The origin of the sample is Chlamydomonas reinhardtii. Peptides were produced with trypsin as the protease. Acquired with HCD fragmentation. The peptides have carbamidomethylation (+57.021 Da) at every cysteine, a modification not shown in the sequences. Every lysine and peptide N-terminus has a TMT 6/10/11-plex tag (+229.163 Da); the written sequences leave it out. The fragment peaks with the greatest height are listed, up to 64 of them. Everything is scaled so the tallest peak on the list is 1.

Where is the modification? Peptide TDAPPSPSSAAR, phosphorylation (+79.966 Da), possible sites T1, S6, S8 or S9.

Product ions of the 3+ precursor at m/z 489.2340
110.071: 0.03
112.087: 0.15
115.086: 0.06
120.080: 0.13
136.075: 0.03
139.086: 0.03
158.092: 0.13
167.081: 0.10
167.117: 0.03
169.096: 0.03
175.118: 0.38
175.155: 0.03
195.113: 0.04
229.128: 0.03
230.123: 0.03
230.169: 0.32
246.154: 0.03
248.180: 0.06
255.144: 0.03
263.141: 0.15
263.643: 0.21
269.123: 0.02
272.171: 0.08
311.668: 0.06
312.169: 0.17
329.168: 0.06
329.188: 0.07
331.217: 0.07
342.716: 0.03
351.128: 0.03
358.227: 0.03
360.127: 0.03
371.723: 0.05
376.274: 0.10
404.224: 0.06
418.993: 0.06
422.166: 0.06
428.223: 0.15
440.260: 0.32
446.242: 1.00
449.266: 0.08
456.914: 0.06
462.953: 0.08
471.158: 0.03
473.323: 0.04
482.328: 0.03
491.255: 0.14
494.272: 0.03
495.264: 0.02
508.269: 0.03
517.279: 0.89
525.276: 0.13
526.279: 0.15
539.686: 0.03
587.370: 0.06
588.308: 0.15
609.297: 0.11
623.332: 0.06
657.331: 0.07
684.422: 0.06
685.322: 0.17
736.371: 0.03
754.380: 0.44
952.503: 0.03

S6 accounts for y5 at 491.255 and y6 at 588.308, which S8 cannot do. S6, not S9, is consistent with y4 at 404.224, y5 at 491.255 and y6 at 588.308. The fragment evidence, b1 at 331.217, b2 at 446.242 and b3 at 517.279, agrees with S6 but not with T1. The site is S6, that is, TDAPPS(+79.97)PSSAAR.

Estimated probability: 99%
Peak annotations: imm. R-NH3 112.087 | y1-NH3 158.092 | PP-CO internal 167.117 | AP internal 169.096 | y1 175.118 | PP internal 195.113 | y2-NH3 229.128 | cleaved tag 230.169 | y2 246.154 | y7-H3PO4^2+ 329.168 | b1 331.217 | y4 404.224 | b2 446.242 | y5 491.255 | b3 517.279 | y6 588.308 | y7-H3PO4 657.331 | y8-H3PO4 754.380